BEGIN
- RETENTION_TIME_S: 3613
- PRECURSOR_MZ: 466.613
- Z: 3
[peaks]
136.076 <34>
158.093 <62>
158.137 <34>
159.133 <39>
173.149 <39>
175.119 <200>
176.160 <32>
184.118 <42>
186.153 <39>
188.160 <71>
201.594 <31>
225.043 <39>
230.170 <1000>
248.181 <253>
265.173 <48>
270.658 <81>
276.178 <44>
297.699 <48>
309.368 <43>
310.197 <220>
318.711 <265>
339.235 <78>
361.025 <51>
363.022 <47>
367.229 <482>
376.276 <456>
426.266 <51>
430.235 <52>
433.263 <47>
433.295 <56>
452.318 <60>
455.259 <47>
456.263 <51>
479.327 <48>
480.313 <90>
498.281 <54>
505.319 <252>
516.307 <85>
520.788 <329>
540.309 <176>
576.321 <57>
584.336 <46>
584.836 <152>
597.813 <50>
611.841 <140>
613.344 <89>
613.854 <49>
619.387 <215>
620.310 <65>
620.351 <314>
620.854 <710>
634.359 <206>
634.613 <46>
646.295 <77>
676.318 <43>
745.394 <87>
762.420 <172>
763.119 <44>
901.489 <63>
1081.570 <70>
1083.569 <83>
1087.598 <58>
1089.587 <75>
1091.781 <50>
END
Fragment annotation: 376.276 = y1 +K[+229.1629], 505.319 = y2 +E, 634.359 = y3 +E, 762.420 = y4 +Q, 516.307 = y6(2+) +LR, 367.229 = b1 +[+229.1629]-H, 184.118 = b1(2+), 480.313 = b2 +L, 318.711 = b3(2+) +R, 745.394 = y4-NH3, 901.489 = y5-NH3, 619.387 = b3-NH3, 310.197 = b3-NH3(2+), 339.235 = a1, 452.318 = a2, 230.170 = whole tag
What it could be: {"[+229.1629]-HLRQEEK[+229.1629]": 0.99}
PTMs: a TMT 6/10/11-plex tag on the N-terminus and a TMT 6/10/11-plex tag on K7
Share of listed intensity explained: 46%
Backbone bonds with an ion: 6 of 6
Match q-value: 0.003
From protein: Stimulator of interferon genes protein (STING1, Q86WV6)
Residues: 332-338
Organism: Homo sapiens

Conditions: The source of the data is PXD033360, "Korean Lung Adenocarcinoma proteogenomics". Taxon: Homo sapiens. Sample conditions: material: lung tissue; clinical group: never-smoker lung adenocarcinoma without EGFR or ALK alteration; extract: tryptic peptides, high-pH reversed-phase fraction, global proteome; fraction: 10. Digestion enzyme: trypsin. Spectra were acquired by HCD fragmentation; the instrument was Q Exactive.